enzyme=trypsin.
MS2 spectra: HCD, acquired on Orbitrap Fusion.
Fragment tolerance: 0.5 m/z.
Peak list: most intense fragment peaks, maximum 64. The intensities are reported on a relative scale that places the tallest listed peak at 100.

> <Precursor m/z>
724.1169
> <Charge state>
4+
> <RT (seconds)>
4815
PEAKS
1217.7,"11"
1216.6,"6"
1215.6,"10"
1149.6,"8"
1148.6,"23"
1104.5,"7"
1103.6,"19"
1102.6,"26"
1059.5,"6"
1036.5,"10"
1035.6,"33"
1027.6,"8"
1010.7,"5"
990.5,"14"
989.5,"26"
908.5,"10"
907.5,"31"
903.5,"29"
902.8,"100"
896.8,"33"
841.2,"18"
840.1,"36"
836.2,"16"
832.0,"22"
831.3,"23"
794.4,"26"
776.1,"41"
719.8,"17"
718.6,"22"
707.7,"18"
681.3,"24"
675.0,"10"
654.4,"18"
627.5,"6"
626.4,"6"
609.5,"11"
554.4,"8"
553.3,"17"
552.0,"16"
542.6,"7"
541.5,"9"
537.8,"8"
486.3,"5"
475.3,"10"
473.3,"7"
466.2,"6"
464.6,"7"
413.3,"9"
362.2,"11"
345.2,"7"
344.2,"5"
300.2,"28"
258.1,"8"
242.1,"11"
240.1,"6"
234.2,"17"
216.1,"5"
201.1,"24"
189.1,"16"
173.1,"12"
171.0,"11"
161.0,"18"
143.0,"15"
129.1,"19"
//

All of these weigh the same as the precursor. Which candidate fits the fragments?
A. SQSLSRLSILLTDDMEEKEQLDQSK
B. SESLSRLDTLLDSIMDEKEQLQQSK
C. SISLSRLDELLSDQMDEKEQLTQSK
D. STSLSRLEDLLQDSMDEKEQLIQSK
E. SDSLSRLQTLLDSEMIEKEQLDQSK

Answer: D

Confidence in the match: 99%
Identified fragments: y1-H2O at 129.1 | a2 at 161.0 | b2-H2O at 171.0 | b2 at 189.1 | y2-H2O at 216.1 | y2 at 234.2 | b3-H2O at 258.1 | y3-H2O at 344.2 | y3-NH3 at 345.2 | y3 at 362.2 | y4 at 475.3 | b10++ or y9++ at 552.0 | y10++ at 609.5 | y11++ at 675.0 | y12++ at 718.6 | precursor-H2O++++ at 719.8 | y13++ at 776.1 | y14++ at 840.1 | y15++ or b16++ at 896.8 | y23+++ at 902.8 | b9 at 989.5 | b9 13C at 990.5 | y17++ at 1010.7 | y9 or b10 at 1102.6 | b11 at 1215.6 | b11 13C at 1216.6 | y10 at 1217.7